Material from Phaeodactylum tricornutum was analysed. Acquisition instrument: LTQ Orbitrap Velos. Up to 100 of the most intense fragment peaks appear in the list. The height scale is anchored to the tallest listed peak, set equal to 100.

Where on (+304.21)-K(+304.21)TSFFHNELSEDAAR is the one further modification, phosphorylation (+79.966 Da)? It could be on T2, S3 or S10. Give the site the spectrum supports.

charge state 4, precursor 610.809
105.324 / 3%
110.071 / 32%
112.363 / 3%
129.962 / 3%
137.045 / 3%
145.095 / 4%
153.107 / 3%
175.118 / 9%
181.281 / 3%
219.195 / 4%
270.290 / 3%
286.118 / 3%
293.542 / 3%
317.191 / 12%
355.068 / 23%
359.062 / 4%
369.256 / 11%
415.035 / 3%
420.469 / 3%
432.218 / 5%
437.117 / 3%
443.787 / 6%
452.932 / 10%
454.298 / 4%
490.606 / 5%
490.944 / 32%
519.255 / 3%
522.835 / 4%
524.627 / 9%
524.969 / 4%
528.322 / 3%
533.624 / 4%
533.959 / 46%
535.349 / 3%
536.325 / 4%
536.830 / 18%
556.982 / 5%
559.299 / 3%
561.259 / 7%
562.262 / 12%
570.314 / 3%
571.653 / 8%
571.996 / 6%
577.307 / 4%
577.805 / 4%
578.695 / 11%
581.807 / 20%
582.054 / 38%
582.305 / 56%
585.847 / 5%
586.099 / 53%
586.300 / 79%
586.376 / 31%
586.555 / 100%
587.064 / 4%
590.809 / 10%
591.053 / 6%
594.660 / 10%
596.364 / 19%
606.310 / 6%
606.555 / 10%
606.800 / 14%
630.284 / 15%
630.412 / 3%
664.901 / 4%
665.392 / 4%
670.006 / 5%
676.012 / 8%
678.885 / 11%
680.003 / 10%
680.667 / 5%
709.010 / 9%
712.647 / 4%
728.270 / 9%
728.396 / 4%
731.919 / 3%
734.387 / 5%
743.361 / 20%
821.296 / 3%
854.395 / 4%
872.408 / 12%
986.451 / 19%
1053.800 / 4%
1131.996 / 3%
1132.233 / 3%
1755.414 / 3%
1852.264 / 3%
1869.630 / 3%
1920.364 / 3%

Ion(s) b(7)+++ at 490.944, b(8)+++ at 533.959 and b(4)++ at 536.830: match for S10, no match for S3. The assignment to S10 agrees with b(7)+++ at 490.944, b(8)+++ at 533.959 and b(4)++ at 536.830, while the assignment to T2 does not. It is on S10, making the peptide (+304.21)-K(+304.21)TSFFHNELS(+79.97)EDAAR.

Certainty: confident
Marked peaks:
110.071: imm(H)
175.118: y(1)
317.191: y(3)
369.256: b(1)++
432.218: y(4)
452.932: b(6)+++
454.298: b(3)-H2O++
490.944: b(7)+++
528.322: b(4)-NH3++
533.959: b(8)+++
536.830: b(4)++
561.259: y(5)
562.262: y(10)-H3PO4++
571.653: b(9)+++
571.996: b(9)+++ M+1
606.555: parent-NH3++++
606.800: parent-NH3++++ M+1
630.284: y(6)-H3PO4
678.885: b(6)++
743.361: y(7)-H3PO4
872.408: y(8)-H3PO4
986.451: y(9)-H3PO4